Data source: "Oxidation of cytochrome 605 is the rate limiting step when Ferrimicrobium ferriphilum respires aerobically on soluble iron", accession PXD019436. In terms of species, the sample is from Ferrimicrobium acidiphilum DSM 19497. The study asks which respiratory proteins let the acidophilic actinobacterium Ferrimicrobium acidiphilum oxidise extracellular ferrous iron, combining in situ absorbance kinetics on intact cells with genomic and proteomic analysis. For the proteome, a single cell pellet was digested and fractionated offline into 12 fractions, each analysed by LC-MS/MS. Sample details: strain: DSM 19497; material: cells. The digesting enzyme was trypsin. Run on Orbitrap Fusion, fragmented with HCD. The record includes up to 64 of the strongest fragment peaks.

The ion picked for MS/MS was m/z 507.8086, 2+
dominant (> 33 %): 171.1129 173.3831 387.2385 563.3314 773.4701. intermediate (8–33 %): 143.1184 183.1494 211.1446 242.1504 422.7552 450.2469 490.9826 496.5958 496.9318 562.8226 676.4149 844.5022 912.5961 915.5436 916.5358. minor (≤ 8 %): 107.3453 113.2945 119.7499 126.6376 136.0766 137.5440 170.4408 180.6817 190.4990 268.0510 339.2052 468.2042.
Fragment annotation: [(773.47, "y(7)"), (387.24, "y(7)++"), (563.33, "y(5)"), (171.11, "b(2)"), (844.50, "y(8)"), (676.41, "y(6)"), (450.25, "y(4)"), (422.76, "y(8)++"), (915.54, "y(9)"), (183.15, "int(PI-CO)"), (242.15, "b(3)"), (211.14, "int(PI)"), (143.12, "a(2)"), (339.21, "b(4)")]
Top hit: VAAPILAGFR
Probability correct: 99%
Modified residues: none
Formula: C48H79N13O11
Precursor error: +0.4 ppm
Cleavages seen: 6 of 9
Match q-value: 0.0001
Protein match: D-amino acid dehydrogenase small subunit (dadA, A0A0D8FRL8)
Neutral mass: 1013.603 Da
Residues the ladder does not order: A7-R10